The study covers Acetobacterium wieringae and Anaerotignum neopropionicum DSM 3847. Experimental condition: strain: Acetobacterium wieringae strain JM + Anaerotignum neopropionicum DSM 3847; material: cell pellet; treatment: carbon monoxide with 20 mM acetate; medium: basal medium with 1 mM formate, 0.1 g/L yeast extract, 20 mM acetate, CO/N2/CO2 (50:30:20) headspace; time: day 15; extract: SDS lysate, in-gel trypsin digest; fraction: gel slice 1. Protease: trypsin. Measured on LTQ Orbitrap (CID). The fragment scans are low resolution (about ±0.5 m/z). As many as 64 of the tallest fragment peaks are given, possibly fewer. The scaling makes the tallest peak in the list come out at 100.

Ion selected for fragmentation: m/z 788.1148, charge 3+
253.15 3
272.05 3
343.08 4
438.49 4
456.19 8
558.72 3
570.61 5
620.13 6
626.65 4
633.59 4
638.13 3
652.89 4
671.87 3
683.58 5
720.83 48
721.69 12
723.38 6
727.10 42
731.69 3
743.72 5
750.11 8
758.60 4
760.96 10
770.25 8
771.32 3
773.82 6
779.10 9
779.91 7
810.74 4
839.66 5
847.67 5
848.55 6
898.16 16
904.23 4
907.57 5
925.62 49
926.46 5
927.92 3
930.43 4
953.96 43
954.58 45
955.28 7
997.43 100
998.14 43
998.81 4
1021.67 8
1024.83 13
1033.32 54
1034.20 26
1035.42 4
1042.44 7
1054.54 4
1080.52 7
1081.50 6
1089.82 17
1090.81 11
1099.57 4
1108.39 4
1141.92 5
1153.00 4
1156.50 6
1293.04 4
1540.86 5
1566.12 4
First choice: ALLASGGVQEVMDLAAIAHLAAIK (firm, 99%)
Mods: none
Chemical formula: C105H180N28O31S
Calculated mass: 2361.3090 Da
Mass error: +5.7 ppm
Matched intensity: 49%
Bond coverage: 8 of 23
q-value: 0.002
Protein's organism: Acetobacterium wieringae
Neutral mass: 2361.323 Da
Cleavage: one end was not made by the enzyme
Labelled peaks: y20^2+ at 997.43; y21^2+ at 1033.32; y18^2+ at 925.62; y22-H2O^3+ at 720.83; y19^2+ at 953.96; y22^3+ at 727.10; y22^2+ at 1089.82; b5 at 456.19; b12 at 1156.50; y7 at 723.38; y9 at 907.57